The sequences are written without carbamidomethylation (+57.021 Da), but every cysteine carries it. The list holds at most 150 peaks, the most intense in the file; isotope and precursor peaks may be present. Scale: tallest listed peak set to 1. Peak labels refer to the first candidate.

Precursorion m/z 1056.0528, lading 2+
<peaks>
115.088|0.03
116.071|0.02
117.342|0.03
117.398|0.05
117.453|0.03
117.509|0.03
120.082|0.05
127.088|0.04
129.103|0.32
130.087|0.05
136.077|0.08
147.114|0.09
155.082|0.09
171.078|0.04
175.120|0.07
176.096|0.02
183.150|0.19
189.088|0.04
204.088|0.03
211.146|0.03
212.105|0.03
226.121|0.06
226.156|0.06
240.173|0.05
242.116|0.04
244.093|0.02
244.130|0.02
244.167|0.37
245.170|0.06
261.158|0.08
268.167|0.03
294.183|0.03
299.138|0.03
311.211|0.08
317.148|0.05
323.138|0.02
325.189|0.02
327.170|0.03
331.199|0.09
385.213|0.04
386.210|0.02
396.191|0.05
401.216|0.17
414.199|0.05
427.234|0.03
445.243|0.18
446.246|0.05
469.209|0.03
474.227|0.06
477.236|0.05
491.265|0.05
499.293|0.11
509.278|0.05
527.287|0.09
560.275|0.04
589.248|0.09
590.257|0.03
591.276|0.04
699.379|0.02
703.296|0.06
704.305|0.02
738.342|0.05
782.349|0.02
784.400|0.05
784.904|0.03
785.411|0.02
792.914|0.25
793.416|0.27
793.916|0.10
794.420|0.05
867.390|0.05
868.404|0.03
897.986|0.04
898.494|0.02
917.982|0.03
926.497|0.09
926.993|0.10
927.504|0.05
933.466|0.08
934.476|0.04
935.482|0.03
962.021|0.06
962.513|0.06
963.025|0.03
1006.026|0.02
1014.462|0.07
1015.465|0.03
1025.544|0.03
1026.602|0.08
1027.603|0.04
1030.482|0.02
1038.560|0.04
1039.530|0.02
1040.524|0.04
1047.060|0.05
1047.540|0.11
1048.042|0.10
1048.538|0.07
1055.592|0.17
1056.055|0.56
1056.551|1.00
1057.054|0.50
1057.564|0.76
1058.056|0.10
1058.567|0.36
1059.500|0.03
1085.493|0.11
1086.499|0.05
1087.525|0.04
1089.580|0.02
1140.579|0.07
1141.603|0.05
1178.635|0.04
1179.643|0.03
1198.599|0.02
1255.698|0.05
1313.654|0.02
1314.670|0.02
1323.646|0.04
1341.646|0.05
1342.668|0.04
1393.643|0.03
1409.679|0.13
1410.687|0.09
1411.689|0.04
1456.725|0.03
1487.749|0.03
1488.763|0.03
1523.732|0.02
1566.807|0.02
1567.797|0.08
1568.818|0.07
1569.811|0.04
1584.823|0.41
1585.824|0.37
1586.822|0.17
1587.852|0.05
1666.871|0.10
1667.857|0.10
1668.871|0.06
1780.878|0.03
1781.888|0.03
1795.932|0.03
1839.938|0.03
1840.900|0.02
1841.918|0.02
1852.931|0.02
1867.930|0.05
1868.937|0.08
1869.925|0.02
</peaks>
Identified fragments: 147.114: y1; 244.167: y2; 331.199: y3; 445.243: y4; 560.275: y5; 933.466: y8; 1089.580: y9; 1584.823: y14; 792.914: y14++; 897.986: y16++; 926.497: y17++; 962.021: y18++; 189.088: b2; 317.148: b4; 414.199: b5; 527.287: b6; 1178.635: b12; 1666.871: b16; 1867.930: b18; 129.103: y1-H2O; 130.087: y1-NH3; 226.156: y2-H2O; 427.234: y4-H2O; 1566.807: y14-H2O; 1567.797: y14-NH3; 784.400: y14-NH3++; 917.982: y17-NH3++; 171.078: b2-H2O; 242.116: b3-H2O; 299.138: b4-H2O; 396.191: b5-H2O; 509.278: b6-H2O; 499.293: a6; 1839.938: a18; 1047.060: precursor-H2O++; 1047.540: precursor-NH3++; 1056.055: precursor++; 127.088: int. GP-CO; 155.082: int. GP; 183.150: int. PI-CO; 211.146: int. PI; 226.121: int. AGP; 268.167: int. GPI; 136.077: imm. Y; 245.170: y2 iso1; 446.246: y4 iso1; 784.904: y14-NH3++ iso1; 785.411: y14-NH3++ iso2; 793.416: y14++ iso1; 793.916: y14++ iso2; 794.420: y14++ iso3; 898.494: y16++ iso1; 926.993: y17++ iso1; 934.476: y8 iso1; 935.482: y8 iso2; 1048.042: precursor-NH3++ iso1; 1048.538: precursor-NH3++ iso2; 1056.551: precursor++ iso1; 1057.054: precursor++ iso2; 1057.564: precursor++ iso3; 1179.643: b12 iso1; 1585.824: y14 iso1; 1586.822: y14 iso2; 1868.937: b18 iso1; 1869.925: b18 iso2
Proposed peptide: TSAGPIPGNNLRPYLDNSPK 99%
Error: +4.9 ppm | Bonds covered: 12 of 19 | Source protein: D-arabinono-1,4-lactone oxidase (ALO1, O93852) | Position in protein: 407-426 | Taxon: Candida albicans | Observed mass: 2110.091 Da | Order taken from the database: T1-S2, P7-L11, P13-L15
Probably co-isolated: DTKEDNPNIAFEFNSENK/2 at m/z 1056.49, with 261.158: y2; 477.236: y4; 589.248: b5; 591.276: y5; 703.296: b6; 738.342: y6; 867.390: y7; 1014.462: y8; 1085.493: y9; 1409.679: y12; 1523.732: y13

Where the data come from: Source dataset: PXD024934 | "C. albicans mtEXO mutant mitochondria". Derived from Candida albicans. Digested with trypsin. The instrument was LTQ Orbitrap Elite, and the fragmentation method was HCD.